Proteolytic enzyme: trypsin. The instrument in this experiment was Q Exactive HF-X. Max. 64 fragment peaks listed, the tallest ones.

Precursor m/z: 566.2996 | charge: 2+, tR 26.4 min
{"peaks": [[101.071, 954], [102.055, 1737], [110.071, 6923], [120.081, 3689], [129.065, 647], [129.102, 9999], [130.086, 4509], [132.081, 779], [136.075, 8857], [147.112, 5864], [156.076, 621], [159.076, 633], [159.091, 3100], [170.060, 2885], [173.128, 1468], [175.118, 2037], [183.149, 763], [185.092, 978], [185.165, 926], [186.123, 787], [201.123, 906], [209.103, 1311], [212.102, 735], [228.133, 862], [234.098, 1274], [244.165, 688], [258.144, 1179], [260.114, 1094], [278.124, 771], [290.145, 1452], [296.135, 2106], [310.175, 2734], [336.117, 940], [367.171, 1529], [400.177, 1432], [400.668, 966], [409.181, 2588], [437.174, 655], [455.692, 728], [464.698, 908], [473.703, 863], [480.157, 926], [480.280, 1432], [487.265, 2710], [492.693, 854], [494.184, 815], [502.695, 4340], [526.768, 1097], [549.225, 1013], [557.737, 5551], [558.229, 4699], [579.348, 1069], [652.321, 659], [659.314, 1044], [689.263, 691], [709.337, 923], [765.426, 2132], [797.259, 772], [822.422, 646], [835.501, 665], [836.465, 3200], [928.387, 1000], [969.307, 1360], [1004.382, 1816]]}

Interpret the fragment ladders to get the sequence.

Precursor record: m/z 566.2996 | charge 2+ | neutral mass 1130.585 Da.

y series, C-terminal end first, starting from the mass of water plus a proton (19.018):
y1 147.112: +128.094 = K
y2 310.175: +163.063 = Y
y4 480.280: +170.105 = possibly A + V, or G + L/I (order not shown)
y5 579.348: +99.068 = V
y6 765.426: +186.078 = W
y7 836.465: +71.039 = A
Interval from the last y ion to the full peptide (MH+): 295.13 = a gap, left open

b-ion ladder, read starting at the N-terminus, from a single proton (1.007):
b2 159.076: +158.069 = possibly A + S, or G + T (order not shown)
b3 296.135: +137.059 = H
b4 367.171: +71.036 = A
b6 652.321: +285.150 = possibly E + R, or V + W (order not shown)
b7 709.337: +57.016 = G
b8 822.422: +113.085 = L/I
Delta (MH+ - H2O - last b): 291.16 = possibly K + Y (order not shown)

So far the sequence reads [158.069]HAWVGLYK, with masses in place of the unread parts. L stands for leucine or isoleucine, which have the same mass.

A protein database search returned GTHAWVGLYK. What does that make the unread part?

158.069 = GT (calculated 158.069)
The peptide's calculated mass is 1130.587 Da.

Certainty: 99%
Fragment ions: 110.07 is immonium H; 129.10 is y1-18; 130.09 is y1-17; 136.08 is immonium Y; 147.11 is y1; 159.08 is b2; 159.09 is immonium W; 209.10 is int HA; 278.12 is b3-18; 296.14 is b3; 310.18 is y2; 367.17 is b4; 480.28 is y4; 487.27 is y8^2+; 579.35 is y5; 652.32 is b6; 709.34 is b7; 765.43 is y6; 822.42 is b8; 836.47 is y7